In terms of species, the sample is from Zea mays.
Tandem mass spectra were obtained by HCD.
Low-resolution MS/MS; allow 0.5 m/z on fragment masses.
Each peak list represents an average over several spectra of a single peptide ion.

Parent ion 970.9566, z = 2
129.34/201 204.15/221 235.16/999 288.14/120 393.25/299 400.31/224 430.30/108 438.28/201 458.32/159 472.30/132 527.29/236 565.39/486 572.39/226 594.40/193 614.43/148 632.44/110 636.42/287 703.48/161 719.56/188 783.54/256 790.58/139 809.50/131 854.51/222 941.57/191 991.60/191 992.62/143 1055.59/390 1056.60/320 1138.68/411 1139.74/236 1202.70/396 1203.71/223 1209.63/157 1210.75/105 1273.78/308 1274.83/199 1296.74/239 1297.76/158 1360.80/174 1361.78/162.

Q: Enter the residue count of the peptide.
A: Number of residues: 19.

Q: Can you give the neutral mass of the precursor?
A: Applying (m/z − 1.00728) × 2 yields 1939.899 Da.

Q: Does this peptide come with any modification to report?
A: Yes (oxidation on M17).

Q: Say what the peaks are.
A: 565.39 y5, 636.42 y6 +A, 783.54 y7 +F, 854.51 y8 +A, 941.57 y9 +S, 1055.59 y10 +N, 1202.70 y11 +F, 1273.78 y12 +A, 1360.80 y13 +S, 235.16 b2 +SF, 809.50 y16-H2O++, 288.14 b3-H2O, 393.25 y3 or b4, 1056.60 y10 13C, 1203.71 y11 13C, 1274.83 y12 13C, 1361.78 y13 13C

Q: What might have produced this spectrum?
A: SFASSTSAFNSAFATAM[+15.9949]VK, secure, 99%

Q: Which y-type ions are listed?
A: y5, y6, y7, y8, y9, y10, y11, y12 and y13.

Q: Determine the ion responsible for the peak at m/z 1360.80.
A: m/z 1360.80 is y13: the last 13 residues (SAFNSAFATAMVK), charge 1+.

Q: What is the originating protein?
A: Peroxidase 66 (PER66, A5H454), residues 279 to 297.

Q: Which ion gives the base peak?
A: The annotation at m/z 235.16 is b2, which stands for the first 2 residues (SF), charge 1+.